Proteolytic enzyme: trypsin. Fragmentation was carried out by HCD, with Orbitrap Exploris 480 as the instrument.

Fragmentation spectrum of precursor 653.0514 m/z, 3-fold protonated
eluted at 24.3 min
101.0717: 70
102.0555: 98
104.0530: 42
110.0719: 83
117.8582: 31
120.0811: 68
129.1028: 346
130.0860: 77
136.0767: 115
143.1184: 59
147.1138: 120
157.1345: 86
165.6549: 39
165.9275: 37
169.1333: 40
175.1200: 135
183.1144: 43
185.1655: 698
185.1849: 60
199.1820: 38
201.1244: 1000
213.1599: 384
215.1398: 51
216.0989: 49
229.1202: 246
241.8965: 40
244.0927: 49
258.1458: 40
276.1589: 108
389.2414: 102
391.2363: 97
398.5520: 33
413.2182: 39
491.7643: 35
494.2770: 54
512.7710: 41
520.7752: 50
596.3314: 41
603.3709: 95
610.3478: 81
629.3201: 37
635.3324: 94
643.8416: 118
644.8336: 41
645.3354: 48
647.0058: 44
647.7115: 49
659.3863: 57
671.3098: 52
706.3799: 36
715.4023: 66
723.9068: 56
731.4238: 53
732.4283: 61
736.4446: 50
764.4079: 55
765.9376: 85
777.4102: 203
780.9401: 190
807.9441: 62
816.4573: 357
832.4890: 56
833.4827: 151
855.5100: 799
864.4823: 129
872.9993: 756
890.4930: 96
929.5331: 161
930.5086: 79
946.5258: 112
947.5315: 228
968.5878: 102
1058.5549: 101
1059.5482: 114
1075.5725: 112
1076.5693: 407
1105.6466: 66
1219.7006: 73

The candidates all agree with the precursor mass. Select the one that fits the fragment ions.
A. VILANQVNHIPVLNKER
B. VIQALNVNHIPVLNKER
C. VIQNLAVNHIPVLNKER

A - VILANQVNHIPVLNKER.

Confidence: almost certain
Fragment annotation: 855.5100 -> y7; 872.9993 -> y15^2; 185.1655 -> a2; 213.1599 -> b2; 816.4573 -> y14^2; 780.9401 -> y13^2; 929.5331 -> y16^2; 175.1200 -> y1; 864.4823 -> y15-NH3^2; 968.5878 -> y8; 102.0555 -> immonium E; 110.0719 -> immonium H; 610.3478 -> y10^2; 1219.7006 -> y10; 101.0717 -> immonium Q; 715.4023 -> y12-NH3^2; 1105.6466 -> y9; 807.9441 -> y14-NH3^2; 659.3863 -> y5; 723.9068 -> y12^2; 258.1458 -> int(KE); 413.2182 -> int(ANQV)